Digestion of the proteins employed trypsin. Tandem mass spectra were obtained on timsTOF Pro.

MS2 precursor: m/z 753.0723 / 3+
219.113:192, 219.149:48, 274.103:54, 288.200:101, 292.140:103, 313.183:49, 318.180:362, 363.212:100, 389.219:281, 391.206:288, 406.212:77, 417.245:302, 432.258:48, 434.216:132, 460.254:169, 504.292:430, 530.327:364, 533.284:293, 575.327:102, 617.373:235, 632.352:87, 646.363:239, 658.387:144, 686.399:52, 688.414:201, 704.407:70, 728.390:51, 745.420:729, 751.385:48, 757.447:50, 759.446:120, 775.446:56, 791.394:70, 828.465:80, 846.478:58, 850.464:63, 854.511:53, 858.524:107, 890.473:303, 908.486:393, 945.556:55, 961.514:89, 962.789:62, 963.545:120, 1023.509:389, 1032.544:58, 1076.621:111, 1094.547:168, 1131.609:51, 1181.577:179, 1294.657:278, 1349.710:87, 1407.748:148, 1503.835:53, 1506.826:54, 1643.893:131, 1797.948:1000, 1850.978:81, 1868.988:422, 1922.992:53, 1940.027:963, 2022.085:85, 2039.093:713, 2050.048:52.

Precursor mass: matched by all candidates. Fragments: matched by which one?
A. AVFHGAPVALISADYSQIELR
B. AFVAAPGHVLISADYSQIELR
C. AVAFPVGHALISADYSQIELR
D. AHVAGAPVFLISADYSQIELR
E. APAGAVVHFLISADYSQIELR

Option B: AFVAAPGHVLISADYSQIELR. b and y ions with a match: 17 for A, 26 for B, 17 for C, 15 for D and 15 for E.

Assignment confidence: 99%
Fragment annotation:
- b2, 219.113
- int SAD, 274.103
- y2, 288.200
- int PGH, 292.140
- b3, 318.180
- b4, 389.219
- int PGHV, 391.206
- y3, 417.245
- a5, 432.258
- b5, 460.254
- int PGHVL, 504.292
- y4, 530.327
- int PGHVLI, 617.373
- y5, 658.387
- y6-NH3, 728.390
- y6, 745.420
- b8, 751.385
- b16-H2O^2, 791.394
- b9, 850.464
- y7-H2O, 890.473
- y7, 908.486
- y18-H2O^2, 961.514
- b10, 963.545
- y8, 1023.509
- b11, 1076.621
- y9, 1094.547
- y10, 1181.577
- y11, 1294.657
- b14, 1349.710
- y12, 1407.748
- y13, 1506.826
- y14, 1643.893
- y16, 1797.948
- y17-H2O, 1850.978
- y17, 1868.988
- y18-NH3, 1922.992
- y18, 1940.027
- y19-NH3, 2022.085
- y19, 2039.093